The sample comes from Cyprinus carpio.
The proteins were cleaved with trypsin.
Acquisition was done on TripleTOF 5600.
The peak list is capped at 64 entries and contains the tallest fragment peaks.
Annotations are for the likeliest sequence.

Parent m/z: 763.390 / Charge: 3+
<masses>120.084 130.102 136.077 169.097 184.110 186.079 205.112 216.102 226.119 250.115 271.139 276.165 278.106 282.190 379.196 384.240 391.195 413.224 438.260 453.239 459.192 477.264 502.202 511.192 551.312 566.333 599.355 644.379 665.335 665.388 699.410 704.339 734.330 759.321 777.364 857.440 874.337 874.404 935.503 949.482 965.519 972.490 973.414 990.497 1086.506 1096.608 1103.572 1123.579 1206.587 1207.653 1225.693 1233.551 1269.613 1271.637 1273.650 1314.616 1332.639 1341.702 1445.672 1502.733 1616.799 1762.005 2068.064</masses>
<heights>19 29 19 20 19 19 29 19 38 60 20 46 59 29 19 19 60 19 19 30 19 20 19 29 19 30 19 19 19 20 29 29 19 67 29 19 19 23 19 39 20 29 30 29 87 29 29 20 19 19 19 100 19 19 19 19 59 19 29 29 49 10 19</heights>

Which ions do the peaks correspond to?
y2 +TR: 276.165
y3 +H: 413.224
y6 +C[Carbamidomethyl]AD: 759.321
y7 +D: 874.337
y8 +V: 973.414
y9 +L: 1086.506
y10 +F: 1233.551
y11 +V: 1332.639
y13 +GI: 1502.733
y14 +N: 1616.799
y17++ +PAI: 949.482
b3 +NYL: 391.195
y11-H2O: 1314.616
a2: 250.115
PAINGI internal: 566.333
imm(Y): 136.077

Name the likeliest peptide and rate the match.
NYLPAINGIVFLVDC[Carbamidomethyl]ADHTR
Est. probability: 0.99